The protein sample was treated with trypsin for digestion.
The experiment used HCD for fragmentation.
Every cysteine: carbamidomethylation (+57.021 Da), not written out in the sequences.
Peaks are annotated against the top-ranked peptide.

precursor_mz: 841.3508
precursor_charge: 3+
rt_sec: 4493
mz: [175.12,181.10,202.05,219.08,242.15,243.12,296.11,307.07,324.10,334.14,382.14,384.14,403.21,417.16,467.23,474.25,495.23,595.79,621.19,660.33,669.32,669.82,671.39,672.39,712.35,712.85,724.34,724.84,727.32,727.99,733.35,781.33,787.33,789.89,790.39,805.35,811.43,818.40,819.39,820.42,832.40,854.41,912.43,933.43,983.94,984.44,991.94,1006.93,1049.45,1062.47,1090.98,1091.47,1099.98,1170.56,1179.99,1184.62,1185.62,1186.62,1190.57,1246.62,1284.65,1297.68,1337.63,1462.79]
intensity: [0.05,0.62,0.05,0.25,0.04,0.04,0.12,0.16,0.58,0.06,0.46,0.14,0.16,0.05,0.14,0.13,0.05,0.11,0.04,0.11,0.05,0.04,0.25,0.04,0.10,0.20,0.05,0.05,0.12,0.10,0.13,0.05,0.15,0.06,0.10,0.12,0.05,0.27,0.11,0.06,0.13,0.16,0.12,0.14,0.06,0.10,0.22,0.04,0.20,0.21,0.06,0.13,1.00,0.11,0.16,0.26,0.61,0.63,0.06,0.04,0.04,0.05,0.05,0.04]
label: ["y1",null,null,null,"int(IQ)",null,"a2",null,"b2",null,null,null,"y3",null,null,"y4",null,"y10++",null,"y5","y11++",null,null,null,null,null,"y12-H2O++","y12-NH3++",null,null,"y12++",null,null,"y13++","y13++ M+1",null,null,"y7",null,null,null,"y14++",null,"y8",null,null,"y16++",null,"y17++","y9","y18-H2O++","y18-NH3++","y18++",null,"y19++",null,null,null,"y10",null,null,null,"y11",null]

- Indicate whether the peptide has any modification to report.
  Nope.

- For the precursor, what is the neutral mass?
  Subtract 1.00728 from the m/z and multiply the result by 3: 2521.031 Da.

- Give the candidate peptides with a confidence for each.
    YCTDCDEIQFKEDGTWAPMR (prob. 0.99)